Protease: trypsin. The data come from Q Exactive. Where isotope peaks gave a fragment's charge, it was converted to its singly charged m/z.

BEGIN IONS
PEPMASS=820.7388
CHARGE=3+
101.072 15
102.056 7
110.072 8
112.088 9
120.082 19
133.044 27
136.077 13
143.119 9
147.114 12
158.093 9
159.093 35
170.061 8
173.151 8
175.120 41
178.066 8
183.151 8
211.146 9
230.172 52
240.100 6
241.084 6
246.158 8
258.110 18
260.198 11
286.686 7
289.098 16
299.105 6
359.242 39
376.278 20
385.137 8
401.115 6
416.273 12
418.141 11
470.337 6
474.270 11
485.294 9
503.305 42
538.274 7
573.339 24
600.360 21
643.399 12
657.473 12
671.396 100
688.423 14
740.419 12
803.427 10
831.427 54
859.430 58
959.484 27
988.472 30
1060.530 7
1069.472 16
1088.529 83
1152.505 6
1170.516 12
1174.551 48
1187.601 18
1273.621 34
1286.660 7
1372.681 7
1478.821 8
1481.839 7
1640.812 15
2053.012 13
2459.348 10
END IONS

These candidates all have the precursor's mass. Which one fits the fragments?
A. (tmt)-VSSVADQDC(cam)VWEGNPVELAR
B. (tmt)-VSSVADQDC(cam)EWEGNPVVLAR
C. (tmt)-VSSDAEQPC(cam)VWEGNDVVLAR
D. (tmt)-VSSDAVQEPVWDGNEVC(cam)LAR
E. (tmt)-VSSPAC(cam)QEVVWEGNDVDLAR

Candidate E. Matched fragment ions of the b and y series: 5 for A, 5 for B, 5 for C, 5 for D and 19 for E.

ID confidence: 0.99
Peak labels: b5 671.396, b8 1088.529, y8 859.430, b6 831.427, cleaved tag 230.172, y10 1174.551, b3 503.305, y1 175.120, y3 359.242, W immonium 159.093, y11 1273.621, y9 988.472, C(cam) immonium 133.044, b7 959.484, y5 573.339, b4 600.360, b9 1187.601, int QE 258.110, int C(cam)Q 289.098, b13-H2O 1640.812, Q immonium 101.072, b2 416.273, a5 643.399, y4 474.270, int C(cam)QE 418.141, a6 803.427, R-NH3 immonium 112.088, y1-NH3 158.093, b3-H2O 485.294, y2 246.158, y12 1372.681, b10 1286.660, a8 1060.530, E immonium 102.056, int QE-H2O 240.100